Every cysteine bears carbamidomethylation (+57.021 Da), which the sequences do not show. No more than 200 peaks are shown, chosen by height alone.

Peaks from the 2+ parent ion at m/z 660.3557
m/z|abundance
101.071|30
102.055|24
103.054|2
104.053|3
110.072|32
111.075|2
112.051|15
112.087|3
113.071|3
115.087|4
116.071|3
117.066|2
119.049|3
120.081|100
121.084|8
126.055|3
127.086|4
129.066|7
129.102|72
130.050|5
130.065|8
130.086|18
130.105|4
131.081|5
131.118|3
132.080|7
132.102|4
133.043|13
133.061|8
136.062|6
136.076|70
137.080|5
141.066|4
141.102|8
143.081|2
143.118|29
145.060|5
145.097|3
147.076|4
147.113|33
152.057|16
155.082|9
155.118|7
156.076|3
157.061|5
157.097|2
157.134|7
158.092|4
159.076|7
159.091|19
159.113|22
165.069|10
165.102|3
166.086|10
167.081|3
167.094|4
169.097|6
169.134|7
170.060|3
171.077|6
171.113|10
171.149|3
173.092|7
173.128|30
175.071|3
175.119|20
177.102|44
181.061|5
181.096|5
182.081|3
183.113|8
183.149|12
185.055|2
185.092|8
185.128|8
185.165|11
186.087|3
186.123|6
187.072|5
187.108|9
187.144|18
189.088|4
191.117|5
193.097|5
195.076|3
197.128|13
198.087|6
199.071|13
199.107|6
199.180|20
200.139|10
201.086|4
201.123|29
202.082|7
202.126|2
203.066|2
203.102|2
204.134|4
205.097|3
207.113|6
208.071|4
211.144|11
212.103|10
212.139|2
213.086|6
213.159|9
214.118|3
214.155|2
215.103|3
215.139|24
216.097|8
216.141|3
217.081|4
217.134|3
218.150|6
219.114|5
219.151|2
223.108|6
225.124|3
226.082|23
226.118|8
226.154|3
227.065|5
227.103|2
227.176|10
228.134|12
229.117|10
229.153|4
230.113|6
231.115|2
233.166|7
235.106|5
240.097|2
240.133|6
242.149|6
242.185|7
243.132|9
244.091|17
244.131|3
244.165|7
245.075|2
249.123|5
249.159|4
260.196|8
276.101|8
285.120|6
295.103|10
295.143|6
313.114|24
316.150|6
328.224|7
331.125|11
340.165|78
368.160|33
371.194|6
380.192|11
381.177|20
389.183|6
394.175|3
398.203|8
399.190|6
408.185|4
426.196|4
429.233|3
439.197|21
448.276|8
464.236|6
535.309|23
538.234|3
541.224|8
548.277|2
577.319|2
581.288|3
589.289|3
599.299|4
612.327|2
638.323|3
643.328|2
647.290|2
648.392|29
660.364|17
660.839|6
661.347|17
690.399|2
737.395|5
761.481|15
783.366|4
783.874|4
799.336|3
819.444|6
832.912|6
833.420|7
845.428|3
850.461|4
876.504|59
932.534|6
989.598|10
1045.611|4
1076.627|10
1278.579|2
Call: ENSIDILSSTIK, probability 0.99
Elemental formula: C56H98N14O22
Monoisotopic mass: 1318.6980 Da
Error: -0.9 ppm
Bonds covered: 9 of 11
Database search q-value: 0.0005
Source protein: CXXC motif containing zinc binding protein (Czib, Q8BHG2)
Organism: Mus musculus
Observed mass: 1318.697 Da
Peaks accounted for: 147.113 (y1), 260.196 (y2), 448.276 (y4), 535.309 (y5), 648.392 (y6), 761.481 (y7), 876.504 (y8), 1076.627 (y10), 244.091 (b2), 331.125 (b3), 129.102 (y1-H2O), 130.086 (y1-NH3), 242.185 (y2-H2O), 226.082 (b2-H2O), 227.065 (b2-NH3), 313.114 (b3-H2O), 426.196 (b4-H2O), 541.224 (b5-H2O), 102.055 (a1), 216.097 (a2), 316.150 (internal-SID), 429.233 (internal-SIDI)

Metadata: Sample: Mus musculus. Sample conditions: strain: NOD; material: pancreatic islets. Peptides were generated by digestion with trypsin. MS/MS acquired on timsTOF. Fragments with a clear isotope pattern were recalculated as singly charged ions.